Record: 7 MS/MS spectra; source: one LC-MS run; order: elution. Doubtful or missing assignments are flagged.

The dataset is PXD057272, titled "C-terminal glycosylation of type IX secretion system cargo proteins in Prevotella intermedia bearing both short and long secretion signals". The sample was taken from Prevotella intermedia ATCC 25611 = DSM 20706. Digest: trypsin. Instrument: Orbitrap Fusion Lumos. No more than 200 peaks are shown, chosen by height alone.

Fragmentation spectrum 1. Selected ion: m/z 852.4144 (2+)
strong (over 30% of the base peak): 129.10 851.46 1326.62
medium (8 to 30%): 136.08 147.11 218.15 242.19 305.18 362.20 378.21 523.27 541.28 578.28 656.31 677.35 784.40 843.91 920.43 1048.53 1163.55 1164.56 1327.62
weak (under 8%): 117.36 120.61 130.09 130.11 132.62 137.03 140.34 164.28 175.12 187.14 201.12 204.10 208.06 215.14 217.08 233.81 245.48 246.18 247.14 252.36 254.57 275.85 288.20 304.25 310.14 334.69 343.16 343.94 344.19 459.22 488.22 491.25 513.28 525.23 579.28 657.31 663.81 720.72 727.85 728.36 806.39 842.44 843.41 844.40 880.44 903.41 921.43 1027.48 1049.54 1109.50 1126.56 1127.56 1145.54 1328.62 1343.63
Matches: no confident match

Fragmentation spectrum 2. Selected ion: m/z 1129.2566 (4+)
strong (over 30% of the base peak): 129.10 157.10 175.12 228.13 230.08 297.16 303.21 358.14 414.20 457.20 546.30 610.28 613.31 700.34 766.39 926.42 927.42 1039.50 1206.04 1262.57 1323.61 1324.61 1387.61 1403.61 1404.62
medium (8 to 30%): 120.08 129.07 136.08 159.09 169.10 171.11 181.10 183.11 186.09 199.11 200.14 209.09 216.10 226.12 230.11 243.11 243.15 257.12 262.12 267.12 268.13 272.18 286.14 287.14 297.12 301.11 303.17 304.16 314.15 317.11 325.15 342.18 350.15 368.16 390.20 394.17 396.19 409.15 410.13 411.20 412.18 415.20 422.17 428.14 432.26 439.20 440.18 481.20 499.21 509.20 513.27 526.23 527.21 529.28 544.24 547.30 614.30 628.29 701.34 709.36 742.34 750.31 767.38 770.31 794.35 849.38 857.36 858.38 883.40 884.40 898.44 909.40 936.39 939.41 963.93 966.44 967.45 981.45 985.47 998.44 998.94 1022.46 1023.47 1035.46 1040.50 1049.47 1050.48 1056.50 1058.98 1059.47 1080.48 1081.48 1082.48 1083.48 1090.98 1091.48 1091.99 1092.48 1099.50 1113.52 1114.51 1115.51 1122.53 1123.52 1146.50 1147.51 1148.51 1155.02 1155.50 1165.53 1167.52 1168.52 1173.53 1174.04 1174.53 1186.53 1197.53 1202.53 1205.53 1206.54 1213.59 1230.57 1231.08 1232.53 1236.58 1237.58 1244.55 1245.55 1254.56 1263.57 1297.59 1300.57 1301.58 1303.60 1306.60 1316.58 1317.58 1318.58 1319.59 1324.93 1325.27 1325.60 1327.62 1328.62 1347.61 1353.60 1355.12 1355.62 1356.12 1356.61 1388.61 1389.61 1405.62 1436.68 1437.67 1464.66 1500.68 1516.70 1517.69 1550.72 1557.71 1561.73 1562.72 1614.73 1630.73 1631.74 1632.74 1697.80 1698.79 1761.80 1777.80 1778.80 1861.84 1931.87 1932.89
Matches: {"VGANDSPTSQVDNDNKYWITQGQAM(+15.99)FNLSNM(+31.99)LC(+57.02)GYNEKR": "probable"}
Bond coverage: 29 of 38
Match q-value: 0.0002
Protein match: Cell envelope biogenesis protein OmpA (CLI71_03595, A0A2A6EGI4)
Position in protein: 95-133
Marked peaks:
ion	m/z
y_1+	175.12
y_2+	303.21
y_3+	432.26
y_4+	546.30
y_5+	709.36
y_6+	766.39
y_7+	926.42
y_8+	1039.50
y_9+	1202.53
y_10+	1316.58
y_11+	1403.61
y_12+	1516.70
y_13+	1630.73
y_14+	1777.80
y_16++	998.44
y_18++	1090.98
y_19++	1155.02
y_20++	1205.53
y_22++	1355.12
y_24++	1500.68
y_25++	1557.71
y_29+++	1186.53
b_2+	157.10
b_3+	228.13
b_4+	342.18
b_5+	457.20
b_6+	544.24
b_8+	742.34
b_11+	1056.50
y_4-NH3+	529.28
y_8-NH3+	1022.46
y_16-CH4SO+	1931.87
y_16-CH4SO++	966.44
y_18-CH4SO++	1058.98
y_19-NH3++	1146.50
y_20-CH4SO++	1173.53
b_4-NH3+	325.15
b_5-H2O+	439.20
b_5-NH3+	440.18
b_6-H2O+	526.23
b_6-NH3+	527.21
b_10-H2O+	939.41
a_2+	129.10
a_3+	200.14
internal GA	129.07
internal PT-CO	171.11
internal PT-H2O	181.10
internal AN	186.09
internal PT	199.11
internal SQ	216.10
internal ND	230.08
internal TQ	230.11
internal GAN	243.11
internal NK	243.15
internal GQA	257.12
internal FN	262.12
internal SPT-H2O	268.13
internal SPT	286.14
internal TQG	287.14
internal AND	301.11
internal QGQ	314.15
internal NDS	317.11
internal YW	350.15
internal GAND	358.14
internal M(+15.99)FN	409.15
internal PTSQ	414.20
internal TQGQ	415.20
internal PTSQV	513.27
internal PTSQVD	628.29
immonium F	120.08
immonium Y	136.08
immonium W	159.09
y_4+ isotope	547.30
y_6+ isotope	767.38
y_7+ isotope	927.42
y_16++ isotope	998.94
y_8-NH3+ isotope	1023.47
y_8+ isotope	1040.50
y_18++ isotope	1091.48
y_18++ 2nd isotope	1091.99
y_18++ 3rd isotope	1092.48
y_20-CH4SO++ isotope	1174.04
y_20-CH4SO++ 2nd isotope	1174.53
y_20++ isotope	1206.04
y_20++ 2nd isotope	1206.54
y_10+ isotope	1317.58
y_10+ 2nd isotope	1318.58
y_10+ 3rd isotope	1319.59
y_22++ isotope	1355.62
y_22++ 2nd isotope	1356.12
y_22++ 3rd isotope	1356.61
y_11+ isotope	1404.62
y_11+ 2nd isotope	1405.62
y_12+ isotope	1517.69
y_13+ isotope	1631.74
y_13+ 2nd isotope	1632.74
y_14+ isotope	1778.80
y_16-CH4SO+ isotope	1932.89

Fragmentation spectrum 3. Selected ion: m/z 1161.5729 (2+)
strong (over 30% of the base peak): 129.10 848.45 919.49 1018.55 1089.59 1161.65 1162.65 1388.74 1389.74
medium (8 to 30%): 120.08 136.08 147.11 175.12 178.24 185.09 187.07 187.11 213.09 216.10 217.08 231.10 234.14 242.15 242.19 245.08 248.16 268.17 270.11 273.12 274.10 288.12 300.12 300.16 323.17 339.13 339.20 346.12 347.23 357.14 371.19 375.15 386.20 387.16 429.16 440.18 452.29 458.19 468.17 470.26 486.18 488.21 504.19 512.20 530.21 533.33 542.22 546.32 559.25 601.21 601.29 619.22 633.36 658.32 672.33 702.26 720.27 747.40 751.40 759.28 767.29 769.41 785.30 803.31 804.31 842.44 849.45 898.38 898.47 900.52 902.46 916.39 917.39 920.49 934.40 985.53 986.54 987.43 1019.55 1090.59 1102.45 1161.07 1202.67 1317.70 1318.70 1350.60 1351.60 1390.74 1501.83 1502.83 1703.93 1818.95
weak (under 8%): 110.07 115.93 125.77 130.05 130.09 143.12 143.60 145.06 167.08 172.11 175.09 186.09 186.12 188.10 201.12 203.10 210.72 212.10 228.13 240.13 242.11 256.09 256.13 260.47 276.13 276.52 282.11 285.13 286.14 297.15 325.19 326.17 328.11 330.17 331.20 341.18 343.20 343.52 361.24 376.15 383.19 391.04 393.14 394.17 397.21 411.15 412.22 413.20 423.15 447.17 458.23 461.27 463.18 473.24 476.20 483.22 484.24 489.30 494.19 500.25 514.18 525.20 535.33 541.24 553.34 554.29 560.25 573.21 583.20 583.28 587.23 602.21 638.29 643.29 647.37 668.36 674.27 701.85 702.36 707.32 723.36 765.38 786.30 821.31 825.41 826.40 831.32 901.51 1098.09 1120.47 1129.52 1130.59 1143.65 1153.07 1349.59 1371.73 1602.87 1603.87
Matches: {"SGETEDTTIADIAVATNSGQIKT": "confident"}
Bond coverage: 20 of 22
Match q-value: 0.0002
Protein match: Enolase (eno, A0A2A6EF08)
Position in protein: 379-401
Termini: one end was not made by the enzyme
Marked peaks:
ion	m/z
y_2+	248.16
y_3+	361.24
y_4+	489.30
y_5+	546.32
y_6+	633.36
y_7+	747.40
y_8+	848.45
y_9+	919.49
y_10+	1018.55
y_11+	1089.59
y_12+	1202.67
y_13+	1317.70
y_14+	1388.74
y_15+	1501.83
y_16+	1602.87
y_17+	1703.93
y_18+	1818.95
b_2+	145.06
b_3+	274.10
b_4+	375.15
b_5+	504.19
b_6+	619.22
b_7+	720.27
b_8+	821.31
b_9+	934.40
b_11+	1120.47
y_9-NH3+	902.46
b_3-H2O+	256.09
b_4-H2O+	357.14
b_5-H2O+	486.18
b_6-H2O+	601.21
b_7-H2O+	702.26
b_8-H2O+	803.31
b_9-H2O+	916.39
b_10-H2O+	987.43
b_11-H2O+	1102.45
a_5+	476.20
internal TT-H2O	185.09
internal GQ	186.09
internal GE	187.07
internal TN-CO	188.10
internal TT	203.10
internal ET-H2O	213.09
internal TN	216.10
internal DT	217.08
internal ET	231.10
internal QI	242.15
internal IK	242.19
internal ED	245.08
internal GET-H2O	270.11
internal SGQ	273.12
internal GET	288.12
internal IAD	300.16
internal TED-H2O	328.11
internal AVAT	343.20
internal TED	346.12
internal ADIA	371.19
internal VATN	386.20
internal NSGQ	387.16
internal TEDT	447.17
b_4+ isotope	376.15
b_6-H2O+ isotope	602.21
b_8-H2O+ isotope	804.31
y_8+ isotope	849.45
b_9-H2O+ isotope	917.39
y_9+ isotope	920.49
y_10+ isotope	1019.55
y_11+ isotope	1090.59
y_13+ isotope	1318.70
y_14+ isotope	1389.74
y_14+ 2nd isotope	1390.74
y_15+ isotope	1502.83
y_16+ isotope	1603.87

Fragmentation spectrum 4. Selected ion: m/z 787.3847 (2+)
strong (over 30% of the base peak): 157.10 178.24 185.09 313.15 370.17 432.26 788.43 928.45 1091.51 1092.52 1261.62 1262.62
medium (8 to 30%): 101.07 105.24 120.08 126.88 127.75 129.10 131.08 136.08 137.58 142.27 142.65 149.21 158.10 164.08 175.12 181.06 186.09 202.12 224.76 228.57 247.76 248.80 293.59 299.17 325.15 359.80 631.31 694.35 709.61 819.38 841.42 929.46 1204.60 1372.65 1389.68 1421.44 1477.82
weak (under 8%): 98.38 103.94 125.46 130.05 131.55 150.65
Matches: {"(+26.02)-SAQGLYSFFDKER": "likely"}
Marked peaks:
ion	m/z
y_1+	175.12
y_3+	432.26
y_5+	694.35
y_6+	841.42
y_7+	928.45
y_8+	1091.51
y_9+	1204.60
y_10+	1261.62
y_10++	631.31
y_11+	1389.68
b_2+	185.09
b_3+	313.15
b_4+	370.17
y_11-NH3+	1372.65
a_2+	157.10
internal QG	186.09
internal QGL	299.17
immonium Q	101.07
immonium F	120.08
immonium Y	136.08
a_2+ isotope	158.10
y_7+ isotope	929.46
y_8+ isotope	1092.52
y_10+ isotope	1262.62

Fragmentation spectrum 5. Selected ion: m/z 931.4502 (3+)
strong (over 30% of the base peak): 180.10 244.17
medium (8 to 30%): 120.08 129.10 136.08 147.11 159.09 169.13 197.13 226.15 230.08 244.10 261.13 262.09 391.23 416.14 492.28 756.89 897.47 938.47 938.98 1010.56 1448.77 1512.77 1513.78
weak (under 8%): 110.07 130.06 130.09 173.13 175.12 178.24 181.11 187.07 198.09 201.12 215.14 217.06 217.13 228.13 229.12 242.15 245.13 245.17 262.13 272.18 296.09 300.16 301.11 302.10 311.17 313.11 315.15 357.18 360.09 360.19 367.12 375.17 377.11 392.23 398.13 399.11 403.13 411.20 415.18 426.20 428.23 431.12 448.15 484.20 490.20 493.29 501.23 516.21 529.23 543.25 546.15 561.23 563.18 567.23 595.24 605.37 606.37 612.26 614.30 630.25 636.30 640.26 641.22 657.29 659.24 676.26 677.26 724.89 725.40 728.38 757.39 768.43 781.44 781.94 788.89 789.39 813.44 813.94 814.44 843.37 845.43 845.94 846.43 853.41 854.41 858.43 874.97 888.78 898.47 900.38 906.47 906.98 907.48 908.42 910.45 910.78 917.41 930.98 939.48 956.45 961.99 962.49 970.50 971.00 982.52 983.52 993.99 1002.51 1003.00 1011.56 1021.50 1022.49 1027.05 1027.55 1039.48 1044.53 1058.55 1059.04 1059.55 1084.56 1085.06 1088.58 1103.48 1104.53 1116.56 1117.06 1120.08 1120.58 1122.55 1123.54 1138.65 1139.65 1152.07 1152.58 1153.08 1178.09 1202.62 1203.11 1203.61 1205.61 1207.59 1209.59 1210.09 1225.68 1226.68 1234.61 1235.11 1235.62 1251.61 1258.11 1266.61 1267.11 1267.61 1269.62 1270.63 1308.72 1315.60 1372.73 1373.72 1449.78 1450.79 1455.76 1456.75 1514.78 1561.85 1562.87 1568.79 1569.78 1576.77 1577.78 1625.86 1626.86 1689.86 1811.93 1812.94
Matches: {"LM(+15.99)NDADLQWLGM(+31.99)MSKLEYLTFPK": "possible", "LM(+15.99)NDADLQWLGMM(+31.99)SKLEYLTFPK": "possible"}
Protein match: Uncharacterized protein (CUB97_08005, A0A2D3M5J7)
Position in protein: 99-121
Marked peaks (top candidate):
ion	m/z
y_1+	147.11
y_2+	244.17
y_3+	391.23
y_4+	492.28
y_5+	605.37
y_6+	768.43
y_7+	897.47
y_8+	1010.56
y_9+	1138.65
y_10+	1225.68
y_13+	1576.77
y_13++	788.89
y_14+	1689.86
y_14++	845.43
y_15++	938.47
y_16++	1002.51
y_17++	1059.04
y_18++	1116.56
y_19++	1152.07
y_20++	1209.59
y_21++	1266.61
b_2+	261.13
b_3+	375.17
b_4+	490.20
b_5+	561.23
b_6+	676.26
b_8+	917.41
b_9+	1103.48
y_1-H2O+	129.10
y_1-NH3+	130.09
y_2-H2O+	226.15
y_16-NH3++	993.99
y_21-NH3++	1258.11
b_2-CH4SO+	197.13
b_3-CH4SO+	311.17
b_4-CH4SO+	426.20
b_6-CH4SO+	612.26
b_6-NH3+	659.24
b_8-CH4SO+	853.41
b_8-NH3+	900.38
b_9-CH4SO+	1039.48
b_10-CH4SO+	1152.58
internal ADL	300.16
internal NDA	301.11
internal DAD	302.10
internal DLQ	357.18
internal M(+15.99)ND	377.11
internal DADL	415.18
internal NDAD	416.14
internal LQW	428.23
internal M(+15.99)NDA	448.15
internal DLQW	543.25
immonium F	120.08
immonium Y	136.08
immonium W	159.09
y_2+ isotope	245.17
b_2+ isotope	262.13
y_3+ isotope	392.23
y_4+ isotope	493.29
y_5+ isotope	606.37
b_6+ isotope	677.26
y_13++ isotope	789.39
y_14++ isotope	845.94
y_14++ 2nd isotope	846.43
b_8-CH4SO+ isotope	854.41
y_7+ isotope	898.47
y_15++ isotope	938.98
y_15++ 2nd isotope	939.48
y_16++ isotope	1003.00
y_8+ isotope	1011.56
y_17++ isotope	1059.55
y_18++ isotope	1117.06
y_9+ isotope	1139.65
y_20++ isotope	1210.09
y_10+ isotope	1226.68
y_21++ isotope	1267.11
y_21++ 2nd isotope	1267.61
y_13+ isotope	1577.78

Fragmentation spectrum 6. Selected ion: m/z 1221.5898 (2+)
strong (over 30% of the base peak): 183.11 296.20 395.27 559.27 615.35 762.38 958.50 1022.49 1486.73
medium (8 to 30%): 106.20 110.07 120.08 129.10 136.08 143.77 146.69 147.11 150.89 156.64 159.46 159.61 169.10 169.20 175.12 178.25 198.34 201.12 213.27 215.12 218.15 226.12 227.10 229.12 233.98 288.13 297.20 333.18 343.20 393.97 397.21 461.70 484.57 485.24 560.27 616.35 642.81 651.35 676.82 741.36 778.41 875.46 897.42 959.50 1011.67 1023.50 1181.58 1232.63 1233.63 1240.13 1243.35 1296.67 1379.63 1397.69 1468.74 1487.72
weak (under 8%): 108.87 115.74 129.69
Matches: {"(+26.02)-VGIVYGYANC(+57.02)SPLPM(+15.99)QAFVDAK": "unlikely"}
Marked peaks:
ion	m/z
y_1+	147.11
y_2+	218.15
y_3+	333.18
y_9+	1022.49
y_11+	1232.63
b_2+	183.11
b_3+	296.20
b_4+	395.27
b_6+	615.35
b_7+	778.41
y_1-H2O+	129.10
y_2-NH3+	201.12
y_9-CH4SO+	958.50
immonium F	120.08
immonium Y	136.08
b_3+ isotope	297.20
b_6+ isotope	616.35
y_9-CH4SO+ isotope	959.50
y_9+ isotope	1023.50
y_11+ isotope	1233.63

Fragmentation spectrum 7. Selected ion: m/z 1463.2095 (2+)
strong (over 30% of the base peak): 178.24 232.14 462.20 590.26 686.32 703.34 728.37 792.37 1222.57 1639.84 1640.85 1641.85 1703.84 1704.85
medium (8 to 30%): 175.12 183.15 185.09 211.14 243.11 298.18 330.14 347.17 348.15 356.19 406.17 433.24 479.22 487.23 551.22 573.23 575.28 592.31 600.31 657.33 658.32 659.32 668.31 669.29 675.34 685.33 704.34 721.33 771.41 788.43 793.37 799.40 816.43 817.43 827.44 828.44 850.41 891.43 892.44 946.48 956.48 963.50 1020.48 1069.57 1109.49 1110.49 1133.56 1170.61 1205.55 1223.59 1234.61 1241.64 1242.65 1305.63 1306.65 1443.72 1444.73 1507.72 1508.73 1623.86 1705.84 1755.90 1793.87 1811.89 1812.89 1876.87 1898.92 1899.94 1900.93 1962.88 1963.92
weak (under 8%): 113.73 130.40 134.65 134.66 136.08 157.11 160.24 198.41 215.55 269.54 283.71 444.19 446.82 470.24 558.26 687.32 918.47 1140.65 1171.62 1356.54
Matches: {"IPSYNQLFSGDPVW(+31.99)ATLEVAGLGMDGR": "unlikely", "IPSYNQLFSGDPVWATLEVAGLGM(+31.99)DGR": "unlikely"}
Marked peaks (top candidate):
ion	m/z
y_1+	175.12
y_2+	232.14
y_3+	347.17
y_14+	1507.72
y_16+	1703.84
b_2+	211.14
b_3+	298.18
b_5+	575.28
b_6+	703.34
b_7+	816.43
b_8+	963.50
b_11+	1222.57
y_1-H2O+	157.11
y_3-NH3+	330.14
b_5-NH3+	558.26
b_6-H2O+	685.33
b_6-NH3+	686.32
b_7-NH3+	799.40
b_8-NH3+	946.48
b_11-NH3+	1205.55
a_2+	183.15
a_6+	675.34
a_7+	788.43
internal PSY	348.15
internal NQL	356.19
internal YNQ	406.17
internal PSYN	462.20
internal PSYNQ	590.26
immonium Y	136.08
b_6-NH3+ isotope	687.32
b_6+ isotope	704.34
b_7+ isotope	817.43
b_11+ isotope	1223.59
y_14+ isotope	1508.73
y_16+ isotope	1704.85
y_16+ 2nd isotope	1705.84